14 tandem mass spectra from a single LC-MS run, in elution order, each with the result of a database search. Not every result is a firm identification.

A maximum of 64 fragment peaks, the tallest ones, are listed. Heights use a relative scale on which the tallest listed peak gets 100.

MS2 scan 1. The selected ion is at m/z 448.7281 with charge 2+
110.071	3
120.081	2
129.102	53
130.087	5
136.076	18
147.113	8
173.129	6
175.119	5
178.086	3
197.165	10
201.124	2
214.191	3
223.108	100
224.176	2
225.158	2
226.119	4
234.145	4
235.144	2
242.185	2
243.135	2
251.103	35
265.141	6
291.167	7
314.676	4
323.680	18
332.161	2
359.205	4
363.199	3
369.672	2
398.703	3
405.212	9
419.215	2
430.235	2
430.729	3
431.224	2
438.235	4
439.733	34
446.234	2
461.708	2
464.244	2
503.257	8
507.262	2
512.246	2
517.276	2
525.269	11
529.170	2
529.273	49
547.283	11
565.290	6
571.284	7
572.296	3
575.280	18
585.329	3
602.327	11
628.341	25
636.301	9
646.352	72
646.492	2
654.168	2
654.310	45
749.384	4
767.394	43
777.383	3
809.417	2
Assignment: SYVT[-18.0106]TSTR
Probability correct: 55%
Competing matches: SYVTT[-18.0106]STR (20%)
Observed mass: 895.442 Da
Peaks accounted for under the best match: a2 = 223.108; y6 = 646.352; y5-H2O = 529.273; b2 = 251.103; y6-H2O = 628.341; y6++ = 323.680; Imm-Y = 136.076; y5 = 547.283; y7++ = 405.212; y5-H2O++ = 265.141; y1 = 175.119; y6-H2O++ = 314.676; y3 = 363.199; y7 = 809.417; b3-H2O = 332.161; y4-H2O = 446.234; y4 = 464.244

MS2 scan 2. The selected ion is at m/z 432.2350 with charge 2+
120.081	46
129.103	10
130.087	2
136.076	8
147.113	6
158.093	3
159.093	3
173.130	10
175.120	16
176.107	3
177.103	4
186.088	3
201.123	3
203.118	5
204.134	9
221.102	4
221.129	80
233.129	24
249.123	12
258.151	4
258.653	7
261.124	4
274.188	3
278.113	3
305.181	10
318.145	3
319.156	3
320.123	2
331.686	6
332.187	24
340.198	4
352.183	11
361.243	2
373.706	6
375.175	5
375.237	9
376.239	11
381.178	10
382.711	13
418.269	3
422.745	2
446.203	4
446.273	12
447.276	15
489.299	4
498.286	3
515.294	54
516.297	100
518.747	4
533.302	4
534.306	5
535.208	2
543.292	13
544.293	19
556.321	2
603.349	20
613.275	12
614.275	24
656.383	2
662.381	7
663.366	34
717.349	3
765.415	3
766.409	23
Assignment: PYNALTGK
Probability correct: 95%
Protein match: Neudesin (NENF, Q9UMX5) | Protein's organism: Homo sapiens | Observed mass: 862.455 Da | Specificity: one end was not made by the enzyme
Peaks accounted for: a2 = 233.129; y7 = 766.409; y6 = 603.349; y3 = 305.181; y1-H2O = 129.103; y2 = 204.134; Imm-Y = 136.076; y1 = 147.113; b4 = 446.203; b2 = 261.124; y5 = 489.299; b7 = 717.349; y4-NH3++ = 201.123; y4 = 418.269; y1-NH3 = 130.087

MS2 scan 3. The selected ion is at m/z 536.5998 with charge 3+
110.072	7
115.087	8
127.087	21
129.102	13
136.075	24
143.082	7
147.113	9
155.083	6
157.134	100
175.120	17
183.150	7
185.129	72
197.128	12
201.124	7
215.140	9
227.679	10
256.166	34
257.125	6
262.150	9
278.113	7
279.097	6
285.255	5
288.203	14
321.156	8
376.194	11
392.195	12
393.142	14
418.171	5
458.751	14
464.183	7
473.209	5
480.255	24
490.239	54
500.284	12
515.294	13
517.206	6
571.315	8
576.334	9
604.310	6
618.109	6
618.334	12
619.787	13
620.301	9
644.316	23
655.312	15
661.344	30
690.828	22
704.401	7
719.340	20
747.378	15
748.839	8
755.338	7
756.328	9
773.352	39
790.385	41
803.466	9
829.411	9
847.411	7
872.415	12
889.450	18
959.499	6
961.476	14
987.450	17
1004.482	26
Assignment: ALAAGGYDVEK[+43.0058]NNSR
Probability correct: 90%
Protein match: Histone H1.5 (H1-5, P16401) | Protein's organism: Homo sapiens | Observed mass: 1606.778 Da
Peaks accounted for: a2 = 157.134; b2 = 185.129; y4 = 490.239; y6 = 790.385; y6-NH3 = 773.352; b3 = 256.166; y5 = 661.344; y8 = 1004.482; Imm-Y = 136.075; y5-NH3 = 644.316; b8 = 719.340; y7 = 889.450; y1 = 175.120; y8-NH3 = 987.450; GGYD internal = 393.142; y7-NH3 = 872.415; y3 = 376.194; y2 = 262.150; AA-CO internal = 115.087; AA internal = 143.082; GGY internal = 278.113; b7 = 604.310; YD internal = 279.097; AAGG internal = 257.125; y4-NH3 = 473.209

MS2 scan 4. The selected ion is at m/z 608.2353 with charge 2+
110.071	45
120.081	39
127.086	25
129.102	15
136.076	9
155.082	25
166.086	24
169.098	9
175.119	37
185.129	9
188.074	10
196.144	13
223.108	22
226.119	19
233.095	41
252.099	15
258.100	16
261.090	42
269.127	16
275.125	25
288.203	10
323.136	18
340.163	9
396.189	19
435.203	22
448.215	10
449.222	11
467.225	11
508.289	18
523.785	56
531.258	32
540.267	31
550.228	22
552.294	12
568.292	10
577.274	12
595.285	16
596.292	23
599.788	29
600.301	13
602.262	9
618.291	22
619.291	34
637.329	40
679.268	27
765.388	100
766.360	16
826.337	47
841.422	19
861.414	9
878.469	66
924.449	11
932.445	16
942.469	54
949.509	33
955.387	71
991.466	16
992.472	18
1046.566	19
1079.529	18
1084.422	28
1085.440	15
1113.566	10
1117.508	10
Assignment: MEEFEDMER
Probability correct: 99%
Protein match: Gamma-interferon-inducible lysosomal thiol reductase (IFI30, P13284) | Protein's organism: Homo sapiens | Observed mass: 1214.456 Da | Specificity: one end was not made by the enzyme
Peaks accounted for: y7 = 955.387; y6 = 826.337; b2 = 261.090; a2 = 233.095; Imm-F = 120.081; y1 = 175.119; y8 = 1084.422; y5 = 679.268; y4 = 550.228; y3 = 435.203

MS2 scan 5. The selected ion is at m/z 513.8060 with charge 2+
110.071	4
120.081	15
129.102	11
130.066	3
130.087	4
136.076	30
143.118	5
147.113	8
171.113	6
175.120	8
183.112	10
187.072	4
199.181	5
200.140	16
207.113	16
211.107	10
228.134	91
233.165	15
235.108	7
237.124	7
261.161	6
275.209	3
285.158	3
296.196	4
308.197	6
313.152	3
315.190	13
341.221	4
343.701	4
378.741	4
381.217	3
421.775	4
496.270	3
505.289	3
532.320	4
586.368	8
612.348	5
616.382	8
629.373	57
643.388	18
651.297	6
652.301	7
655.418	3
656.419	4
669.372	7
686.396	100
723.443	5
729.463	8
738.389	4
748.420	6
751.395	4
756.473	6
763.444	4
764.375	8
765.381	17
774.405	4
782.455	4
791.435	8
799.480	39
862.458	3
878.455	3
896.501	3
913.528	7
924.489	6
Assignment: LNIGPSK[+43.0058]VR
Probability correct: 90%
Protein match: Collagen alpha-3(VI) chain (COL6A3, P12111) | Protein's organism: Homo sapiens | Observed mass: 1025.597 Da
Peaks accounted for: y6 = 686.396; b2 = 228.134; y5 = 629.373; y7 = 799.480; a2 = 200.140; y5++ = 315.190; b2-NH3 = 211.107; y1 = 175.120; y8 = 913.528; y6-NH3 = 669.372; IG internal = 171.113; IG-CO internal = 143.118; y5-NH3 = 612.348; y4 = 532.320; b3 = 341.221; y6++ = 343.701; y7-NH3 = 782.455; NIG internal = 285.158; b4-NH3 = 381.217; y8-NH3 = 896.501; prec-NH3++ = 505.289

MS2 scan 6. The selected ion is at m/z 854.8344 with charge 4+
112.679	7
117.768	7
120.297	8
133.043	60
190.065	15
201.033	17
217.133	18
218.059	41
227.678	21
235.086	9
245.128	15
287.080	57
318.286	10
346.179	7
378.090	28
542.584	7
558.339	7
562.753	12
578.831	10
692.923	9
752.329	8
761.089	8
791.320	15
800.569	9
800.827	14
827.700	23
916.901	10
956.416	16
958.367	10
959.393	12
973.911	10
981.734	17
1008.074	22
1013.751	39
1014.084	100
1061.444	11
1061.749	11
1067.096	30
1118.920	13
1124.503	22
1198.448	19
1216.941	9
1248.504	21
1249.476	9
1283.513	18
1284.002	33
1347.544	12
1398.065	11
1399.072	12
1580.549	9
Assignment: GC[+57.0215]C[+57.0215]PFTQAVC[+57.0215]C[+57.0215]EDHIHC[+57.0215]C[+57.0215]PAGFTC[+57.0215]DTQK
Probability correct: 90%
Protein match: Progranulin (GRN, P28799) | Protein's organism: Homo sapiens | Observed mass: 3415.308 Da | Specificity: one end was not made by the enzyme
Peaks accounted for: y25+++ isotope = 1014.084; Imm-C(cam) = 133.043; b2 = 218.059; y25+++ = 1013.751; y26+++ = 1067.096; b3 = 378.090; y10 = 1124.503; y19++ = 1198.448; y21++ = 1283.513; y8 = 956.416; a2 = 190.065; y13++ = 791.320; y26++++ isotope = 800.827; y22++ = 1347.544; y10++ = 562.753; y23++ = 1398.065; y16++ = 973.911; y26++++ = 800.569; y6 = 752.329; PFT internal = 346.179

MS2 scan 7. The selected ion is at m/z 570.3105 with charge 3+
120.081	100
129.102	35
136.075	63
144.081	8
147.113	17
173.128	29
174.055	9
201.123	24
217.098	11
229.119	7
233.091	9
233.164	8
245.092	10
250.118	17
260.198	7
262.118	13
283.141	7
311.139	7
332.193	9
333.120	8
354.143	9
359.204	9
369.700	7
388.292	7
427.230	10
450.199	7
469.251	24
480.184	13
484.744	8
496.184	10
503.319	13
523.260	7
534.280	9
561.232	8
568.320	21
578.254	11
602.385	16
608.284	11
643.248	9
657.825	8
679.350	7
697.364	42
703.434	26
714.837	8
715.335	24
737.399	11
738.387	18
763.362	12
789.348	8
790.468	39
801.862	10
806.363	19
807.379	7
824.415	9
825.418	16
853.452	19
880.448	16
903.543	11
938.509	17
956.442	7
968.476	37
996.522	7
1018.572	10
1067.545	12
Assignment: [+43.0058]-YDKQIDLSTVDLKK
Probability correct: 75%
Competing matches: YDK[+43.0058]QIDLSTVDLKK (10%)
Protein match: Mesencephalic astrocyte-derived neurotrophic factor (MANF, P55145) | Protein's organism: Homo sapiens | Observed mass: 1707.910 Da
Peaks accounted for under the best match: Imm-Y = 136.075; y7 = 790.468; y1-H2O = 129.102; y6 = 703.434; b6 = 806.363; y1 = 147.113; y5 = 602.385; y4 = 503.319; y8 = 903.543; b4 = 578.254; y9 = 1018.572; b4-NH3 = 561.232; b6-NH3 = 789.348; b3 = 450.199; y3 = 388.292

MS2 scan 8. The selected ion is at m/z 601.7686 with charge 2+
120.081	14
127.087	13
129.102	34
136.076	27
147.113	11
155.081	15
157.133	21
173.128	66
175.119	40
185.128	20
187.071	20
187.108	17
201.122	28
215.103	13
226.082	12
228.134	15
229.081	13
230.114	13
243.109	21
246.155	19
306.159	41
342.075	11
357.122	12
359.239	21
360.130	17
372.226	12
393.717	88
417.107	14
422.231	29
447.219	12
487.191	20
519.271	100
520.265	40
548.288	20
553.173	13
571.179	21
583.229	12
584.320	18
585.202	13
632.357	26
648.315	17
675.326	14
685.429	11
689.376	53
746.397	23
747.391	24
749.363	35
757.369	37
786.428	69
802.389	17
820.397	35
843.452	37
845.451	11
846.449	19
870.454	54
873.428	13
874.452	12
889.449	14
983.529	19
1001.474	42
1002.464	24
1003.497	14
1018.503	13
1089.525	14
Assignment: C[+39.9949]SEGPGLC[+57.0215]LAR
Probability correct: 70%
Observed mass: 1201.523 Da
Peaks accounted for: y4 = 519.271; y7++ = 393.717; y7 = 786.428; y6 = 689.376; y1 = 175.119; y8 = 843.452; y8++ = 422.231; y5 = 632.357; b6 = 571.179; y3 = 359.239; y2 = 246.155; b4 = 417.107; b6-H2O = 553.173; b3-H2O = 342.075

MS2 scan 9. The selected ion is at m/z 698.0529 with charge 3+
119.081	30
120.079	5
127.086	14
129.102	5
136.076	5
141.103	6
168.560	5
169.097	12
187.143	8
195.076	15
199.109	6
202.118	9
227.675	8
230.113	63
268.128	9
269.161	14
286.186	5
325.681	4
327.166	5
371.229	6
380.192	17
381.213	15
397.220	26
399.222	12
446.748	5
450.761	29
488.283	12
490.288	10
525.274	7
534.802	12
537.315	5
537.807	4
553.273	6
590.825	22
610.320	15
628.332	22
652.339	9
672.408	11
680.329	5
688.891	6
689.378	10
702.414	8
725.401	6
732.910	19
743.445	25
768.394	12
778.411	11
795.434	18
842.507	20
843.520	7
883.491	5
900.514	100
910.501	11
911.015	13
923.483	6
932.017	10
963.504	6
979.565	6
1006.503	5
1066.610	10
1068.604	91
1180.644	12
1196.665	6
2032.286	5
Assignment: TQPTSLPK[+43.0058]QPAPTTIGGLNK
Probability correct: 35%
Observed mass: 2091.137 Da
Peaks accounted for: y9 = 900.514; y11 = 1068.604; b2 = 230.113; y9++ = 450.761; PK[+43.0058]Q internal = 397.220; b6 = 628.332; y14++ = 732.910; b6-H2O = 610.320; PK[+43.0058] internal = 269.161; y11++ = 534.802; y5 = 488.283; PTSL internal = 399.222; PA internal = 169.097; y18++ = 932.017; a2 = 202.118; y7 = 702.414; PA-CO internal = 141.103; y12 = 1196.665; PT internal = 199.109; y17++ = 883.491; b3 = 327.166; y1-H2O = 129.102

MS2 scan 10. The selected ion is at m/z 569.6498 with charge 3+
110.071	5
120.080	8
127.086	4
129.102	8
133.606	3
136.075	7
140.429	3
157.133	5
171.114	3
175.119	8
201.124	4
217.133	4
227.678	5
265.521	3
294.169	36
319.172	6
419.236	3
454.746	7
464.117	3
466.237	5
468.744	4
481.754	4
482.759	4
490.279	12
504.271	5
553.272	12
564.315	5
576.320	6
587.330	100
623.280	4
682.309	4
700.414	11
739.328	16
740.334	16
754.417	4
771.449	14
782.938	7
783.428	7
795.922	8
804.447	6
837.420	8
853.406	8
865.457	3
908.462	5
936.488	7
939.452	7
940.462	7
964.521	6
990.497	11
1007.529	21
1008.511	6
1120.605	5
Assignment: VGK[+43.0058]VEHGSVALPAIMR
Probability correct: 60%
Competing matches: [+43.0058]-VGKVEHGSVALPAIMR (25%)
Protein match: Talin-1 (TLN1, Q9Y490) | Protein's organism: Homo sapiens | Observed mass: 1705.928 Da
Peaks accounted for under the best match: y5 = 587.330; y5++ = 294.169; b10 = 1007.529; y7 = 771.449; y4 = 490.279; b10-NH3 = 990.497; y6 = 700.414; a2 = 129.102; y15-NH3++ = 795.922; b8 = 837.420; y1 = 175.119; b9 = 936.488; y15++ = 804.447; y11++ = 576.320; Imm-H = 110.071; b11 = 1120.605; b10++ = 504.271; y7-NH3 = 754.417; b9++ = 468.744; VA internal = 171.114; y3 = 419.236

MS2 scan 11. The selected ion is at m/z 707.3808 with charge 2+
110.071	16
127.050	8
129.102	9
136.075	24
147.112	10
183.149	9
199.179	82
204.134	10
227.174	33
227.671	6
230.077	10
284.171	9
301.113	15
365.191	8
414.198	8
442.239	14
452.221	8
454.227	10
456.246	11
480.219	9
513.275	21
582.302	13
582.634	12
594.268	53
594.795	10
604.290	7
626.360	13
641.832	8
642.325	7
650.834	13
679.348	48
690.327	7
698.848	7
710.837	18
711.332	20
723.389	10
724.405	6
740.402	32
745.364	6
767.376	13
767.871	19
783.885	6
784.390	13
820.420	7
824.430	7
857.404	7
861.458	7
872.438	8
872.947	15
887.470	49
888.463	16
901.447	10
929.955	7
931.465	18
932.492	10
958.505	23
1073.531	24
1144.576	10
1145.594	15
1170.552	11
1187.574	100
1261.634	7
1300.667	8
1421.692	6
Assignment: IINDAFNLASAHK
Probability correct: 99%
Protein match: Aminopeptidase N (ANPEP, P15144) | Protein's organism: Homo sapiens | Observed mass: 1412.747 Da | Specificity: one end was not made by the enzyme
Peaks accounted for: y11 = 1187.574; a2 = 199.179; y8 = 887.470; b2 = 227.174; y7 = 740.402; y10 = 1073.531; y9 = 958.505; y5 = 513.275; Imm-H = 110.071; NDA internal = 301.113; y4 = 442.239; y12++ = 650.834; y6 = 626.360; y11-NH3 = 1170.552; b4 = 456.246; ND internal = 230.077; y1 = 147.112; y1-H2O = 129.102; y2 = 284.171; INDA internal = 414.198; y12 = 1300.667; y12-H2O++ = 641.832; y12-NH3++ = 642.325

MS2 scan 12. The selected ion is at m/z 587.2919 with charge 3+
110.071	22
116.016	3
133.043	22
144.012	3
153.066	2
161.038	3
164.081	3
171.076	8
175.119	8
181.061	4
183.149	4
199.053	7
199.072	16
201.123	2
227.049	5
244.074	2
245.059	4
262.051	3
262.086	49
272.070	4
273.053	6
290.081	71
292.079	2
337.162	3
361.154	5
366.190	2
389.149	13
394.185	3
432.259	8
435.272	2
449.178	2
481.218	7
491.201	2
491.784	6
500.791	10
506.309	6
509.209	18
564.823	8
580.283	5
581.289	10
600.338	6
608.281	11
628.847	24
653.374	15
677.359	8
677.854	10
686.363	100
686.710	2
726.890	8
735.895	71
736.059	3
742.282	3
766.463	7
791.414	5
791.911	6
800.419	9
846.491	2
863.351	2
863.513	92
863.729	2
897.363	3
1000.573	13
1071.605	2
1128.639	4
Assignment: C[+57.0215]EVN[+0.9840]GAGAHPLFAFLR
Probability correct: 99%
Protein match: Glutathione peroxidase 1 (GPX1, P07203) | Protein's organism: Homo sapiens | Observed mass: 1758.854 Da
Peaks accounted for: y13++ = 686.363; y7 = 863.513; b2 = 290.081; y14++ = 735.895; a2 = 262.086; y12++ = 628.847; Imm-H = 110.071; a1 = 133.043; y5 = 653.374; y8 = 1000.573; b3 = 389.149; y13-NH3++ = 677.854; y8++ = 500.791; prec-H2O+++ = 581.289; y15++ = 800.419; y1 = 175.119; y7++ = 432.259; y10++ = 564.823; y6 = 766.463; y11++ = 600.338; y4 = 506.309; y15-NH3++ = 791.911; y15-H2O++ = 791.414; a3 = 361.154; y10 = 1128.639; b2-H2O = 272.070; b8-H2O = 742.282; AGAH internal = 337.162; y9 = 1071.605; b9++ = 449.178; y7-NH3 = 846.491; y3 = 435.272

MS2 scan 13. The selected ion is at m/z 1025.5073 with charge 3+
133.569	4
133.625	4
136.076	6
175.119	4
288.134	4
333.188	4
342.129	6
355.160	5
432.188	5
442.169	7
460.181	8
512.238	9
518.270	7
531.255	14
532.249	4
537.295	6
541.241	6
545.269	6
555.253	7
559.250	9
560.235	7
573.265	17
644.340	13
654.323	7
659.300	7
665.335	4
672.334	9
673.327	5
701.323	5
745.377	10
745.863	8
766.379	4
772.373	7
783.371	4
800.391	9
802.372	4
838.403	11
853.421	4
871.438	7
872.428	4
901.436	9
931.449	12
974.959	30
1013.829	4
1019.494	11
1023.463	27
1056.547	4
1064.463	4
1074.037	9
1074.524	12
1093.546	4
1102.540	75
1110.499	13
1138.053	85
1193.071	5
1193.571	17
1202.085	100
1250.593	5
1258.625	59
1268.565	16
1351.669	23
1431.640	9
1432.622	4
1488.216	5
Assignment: VN[+0.9840]GTWLQAGVVSWGEGC[+57.0215]AQPNRPGIYTR
Probability correct: 85%
Observed mass: 3073.500 Da
Peaks accounted for: y22++ = 1202.085; y21++ = 1138.053; y20++ = 1102.540; y23++ = 1258.625; y17++ = 974.959; y24++ = 1351.669; y22-NH3++ = 1193.571; a5 = 531.255; a6 = 644.340; y16++ = 931.449; y15++ = 838.403; prec-H2O+++ = 1019.494; y13++ = 745.377; b7 = 800.391; b5 = 559.250; b6 = 672.334; y19++ = 1074.037; N[+0.9840]GTW internal = 460.181; b8 = 871.438; b6-H2O = 654.323; b5-H2O = 541.241; y9++ = 537.295; Imm-Y = 136.076; b4-H2O = 355.160; y22-H2O++ = 1193.071; y27++ = 1488.216; y9-NH3 = 1056.547; y20-H2O++ = 1093.546; b8-H2O = 853.421; TW internal = 288.134; y1 = 175.119; b7-NH3 = 783.371

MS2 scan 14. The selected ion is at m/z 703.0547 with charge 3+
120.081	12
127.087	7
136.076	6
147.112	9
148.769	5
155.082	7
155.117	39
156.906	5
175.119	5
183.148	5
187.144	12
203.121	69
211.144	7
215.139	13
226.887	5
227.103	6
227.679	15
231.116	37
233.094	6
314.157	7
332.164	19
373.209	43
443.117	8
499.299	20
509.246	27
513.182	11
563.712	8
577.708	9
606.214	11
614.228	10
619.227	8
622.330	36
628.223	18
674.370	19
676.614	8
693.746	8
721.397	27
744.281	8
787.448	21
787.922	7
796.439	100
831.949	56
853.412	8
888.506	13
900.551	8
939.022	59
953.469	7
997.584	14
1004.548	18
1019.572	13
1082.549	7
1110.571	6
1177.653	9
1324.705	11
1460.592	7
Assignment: no confident match
Observed mass: 2106.142 Da

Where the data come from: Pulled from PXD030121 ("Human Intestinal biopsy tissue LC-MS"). The sample derives from Homo sapiens. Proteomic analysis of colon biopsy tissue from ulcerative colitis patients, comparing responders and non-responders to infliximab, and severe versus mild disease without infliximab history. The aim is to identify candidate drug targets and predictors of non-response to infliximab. The sample: material: colon biopsy tissue; clinical group: severe ulcerative colitis; treatment: none (no infliximab history). Digestion protease: trypsin. Instrument: Orbitrap Exploris 480, HCD.